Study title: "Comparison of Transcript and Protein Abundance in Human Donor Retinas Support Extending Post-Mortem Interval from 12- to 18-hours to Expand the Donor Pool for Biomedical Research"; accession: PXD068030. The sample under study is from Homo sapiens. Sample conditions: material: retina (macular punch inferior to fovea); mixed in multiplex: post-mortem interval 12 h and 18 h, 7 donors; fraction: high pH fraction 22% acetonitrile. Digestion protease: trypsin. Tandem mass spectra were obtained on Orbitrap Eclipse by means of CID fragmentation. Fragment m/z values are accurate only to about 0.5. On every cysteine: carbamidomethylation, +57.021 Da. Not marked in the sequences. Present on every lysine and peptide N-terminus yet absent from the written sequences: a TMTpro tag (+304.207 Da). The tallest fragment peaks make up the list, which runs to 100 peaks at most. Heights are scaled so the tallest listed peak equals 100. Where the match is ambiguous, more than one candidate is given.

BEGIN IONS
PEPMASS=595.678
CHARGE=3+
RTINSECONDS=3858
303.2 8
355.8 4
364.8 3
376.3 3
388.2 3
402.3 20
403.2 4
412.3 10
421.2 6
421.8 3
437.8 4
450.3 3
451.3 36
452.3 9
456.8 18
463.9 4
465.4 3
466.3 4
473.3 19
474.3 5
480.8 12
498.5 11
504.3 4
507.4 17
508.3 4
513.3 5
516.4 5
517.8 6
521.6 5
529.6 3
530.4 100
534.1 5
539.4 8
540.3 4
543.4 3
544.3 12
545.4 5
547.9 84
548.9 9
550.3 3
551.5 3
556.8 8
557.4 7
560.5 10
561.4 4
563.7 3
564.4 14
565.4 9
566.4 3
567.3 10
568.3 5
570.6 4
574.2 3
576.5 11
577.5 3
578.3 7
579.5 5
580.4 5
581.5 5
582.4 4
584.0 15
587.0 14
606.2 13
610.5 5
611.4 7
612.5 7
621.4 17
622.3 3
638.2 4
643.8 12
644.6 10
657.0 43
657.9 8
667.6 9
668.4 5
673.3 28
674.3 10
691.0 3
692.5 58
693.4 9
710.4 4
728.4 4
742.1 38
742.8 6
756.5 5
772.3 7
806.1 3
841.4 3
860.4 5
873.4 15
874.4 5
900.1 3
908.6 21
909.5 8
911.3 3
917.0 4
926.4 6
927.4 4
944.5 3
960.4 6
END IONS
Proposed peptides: {"APPASLATVEAAVQR": "99%"}
Mods: only the fixed ones | Elemental formula: C72[13C]7H134N20[15N]2O24 | Calculated mass: 1784.0117 Da | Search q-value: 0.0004 | From protein: Spectrin beta chain, non-erythrocytic 5 (SPTBN5, Q9NRC6) | Taxon: Homo sapiens | Precursor neutral mass: 1784.012 Da
Annotated peaks:
  303.2 y2
  402.3 y3
  403.2 y3 isotope
  456.8 b7²⁺
  473.3 y4 or b2
  498.5 b8-H2O²⁺
  507.4 b8²⁺
  544.3 y5
  545.4 y5 isotope
  547.9 b9-H2O²⁺
  621.4 b10²⁺
  657.0 y13²⁺ or b11²⁺
  673.3 y6
  674.3 y6 isotope
  692.5 b12²⁺
  710.4 b5-H2O
  728.4 b5
  742.1 b13²⁺
  772.3 y7
  841.4 b6
  873.4 y8
  874.4 y8 isotope
  944.5 y9